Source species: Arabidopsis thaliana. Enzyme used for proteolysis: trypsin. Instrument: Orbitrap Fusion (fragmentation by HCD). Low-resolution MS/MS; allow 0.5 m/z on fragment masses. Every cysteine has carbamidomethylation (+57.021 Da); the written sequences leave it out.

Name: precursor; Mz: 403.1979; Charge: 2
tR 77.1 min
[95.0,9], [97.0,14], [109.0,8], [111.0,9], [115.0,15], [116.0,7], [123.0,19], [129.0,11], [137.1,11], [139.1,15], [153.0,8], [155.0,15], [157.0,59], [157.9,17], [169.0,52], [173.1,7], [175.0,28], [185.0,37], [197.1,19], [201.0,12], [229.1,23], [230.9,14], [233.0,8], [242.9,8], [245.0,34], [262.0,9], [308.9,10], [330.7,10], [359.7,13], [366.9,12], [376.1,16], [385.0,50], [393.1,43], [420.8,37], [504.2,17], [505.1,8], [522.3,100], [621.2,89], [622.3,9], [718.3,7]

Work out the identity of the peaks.
a2 157.0 | y1 175.0 | b2 185.0 | y2-NH3 245.0 | y2 262.0 | y6²⁺ 359.7 | y3-NH3 376.1 | y3 393.1 | y4 522.3 | y5 621.2 | y5+i 622.3 | y6 718.3

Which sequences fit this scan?
SPVEMSR, 0.99

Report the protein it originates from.
Transcription factor SPATULA (SPT, Q9FUA4), residues 331 to 337 (shared; other genes: 3).